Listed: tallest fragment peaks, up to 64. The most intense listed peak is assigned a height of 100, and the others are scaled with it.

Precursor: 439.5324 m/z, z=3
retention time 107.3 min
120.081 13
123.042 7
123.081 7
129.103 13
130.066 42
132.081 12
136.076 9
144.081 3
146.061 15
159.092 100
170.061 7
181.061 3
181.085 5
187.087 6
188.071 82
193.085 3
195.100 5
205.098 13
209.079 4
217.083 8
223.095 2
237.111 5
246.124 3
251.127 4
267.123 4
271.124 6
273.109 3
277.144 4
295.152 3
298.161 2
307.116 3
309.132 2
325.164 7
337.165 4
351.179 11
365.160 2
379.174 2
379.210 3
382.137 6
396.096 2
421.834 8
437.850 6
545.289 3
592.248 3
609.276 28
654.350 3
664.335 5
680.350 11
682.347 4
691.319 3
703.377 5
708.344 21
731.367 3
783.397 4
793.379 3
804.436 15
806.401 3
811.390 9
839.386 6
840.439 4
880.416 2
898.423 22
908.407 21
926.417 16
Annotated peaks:
205.098 y(1)
382.137 b(3)
609.276 b(5)
708.344 b(6)
839.386 b(7)
926.417 b(8)
187.087 y(1)-H2O
592.248 b(5)-NH3
691.319 b(6)-NH3
908.407 b(8)-H2O
217.083 a(2)
680.350 a(6)
811.390 a(7)
898.423 a(8)
159.092 imm W
Candidates, best first: {"DEHARVMSWW": "99%"}
PTMs: none; Chemical formula: C59H81N17O16S; Monoisotopic mass: 1315.5768 Da; Protein's organism: Homo sapiens; Precursor neutral mass: 1315.575 Da

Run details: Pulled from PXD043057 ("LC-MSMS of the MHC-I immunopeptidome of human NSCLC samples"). The analysed material came from Homo sapiens. Sample details: material: lung tumor tissue; clinical group: non-small cell lung carcinoma; extract: MHC class I immunoprecipitation (W6/32), eluted peptides. Prep note: protease digestion skipped. Instrument = orbitrap.